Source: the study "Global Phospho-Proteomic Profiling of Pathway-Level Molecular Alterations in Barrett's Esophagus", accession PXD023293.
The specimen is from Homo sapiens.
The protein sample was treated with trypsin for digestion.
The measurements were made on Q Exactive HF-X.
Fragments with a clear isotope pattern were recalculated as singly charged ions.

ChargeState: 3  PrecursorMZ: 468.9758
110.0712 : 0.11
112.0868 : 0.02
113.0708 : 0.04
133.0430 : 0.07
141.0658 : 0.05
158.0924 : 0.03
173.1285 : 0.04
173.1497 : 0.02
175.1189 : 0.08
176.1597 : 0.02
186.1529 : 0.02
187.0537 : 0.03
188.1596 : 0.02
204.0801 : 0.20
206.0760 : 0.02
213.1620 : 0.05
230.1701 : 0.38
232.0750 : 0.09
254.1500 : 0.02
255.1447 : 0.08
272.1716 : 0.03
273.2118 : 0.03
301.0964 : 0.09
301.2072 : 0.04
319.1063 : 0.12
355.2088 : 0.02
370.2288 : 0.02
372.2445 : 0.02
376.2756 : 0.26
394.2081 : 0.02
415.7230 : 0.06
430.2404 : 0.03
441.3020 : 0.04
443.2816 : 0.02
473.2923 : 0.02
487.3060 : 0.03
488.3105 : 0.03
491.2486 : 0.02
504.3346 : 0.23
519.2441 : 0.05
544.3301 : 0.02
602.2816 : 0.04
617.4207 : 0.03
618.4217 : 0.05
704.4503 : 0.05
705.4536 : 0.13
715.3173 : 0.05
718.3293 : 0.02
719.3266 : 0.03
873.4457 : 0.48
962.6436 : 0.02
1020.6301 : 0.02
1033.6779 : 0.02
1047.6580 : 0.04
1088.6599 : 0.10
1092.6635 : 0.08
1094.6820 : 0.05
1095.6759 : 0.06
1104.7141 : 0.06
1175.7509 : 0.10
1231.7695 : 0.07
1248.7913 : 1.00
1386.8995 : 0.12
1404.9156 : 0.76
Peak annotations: 230.1701 [tag ion], 273.2118 [a1], 301.2072 [b1], 372.2445 [b2], 376.2756 [y1], 443.2816 [b3], 544.3301 [b4], 962.6436 [y4], 1033.6779 [y5], 1104.7141 [y6], 1404.9156 [precursor]
Best match: [+229.1629]-AAATQK[+229.1629]K[+229.1629]
Chance of being right: 0.80
Close rivals: [+229.1629]-AAATK[+229.1629]QK[+229.1629], 0.10
Precursor neutral mass: 1403.906 Da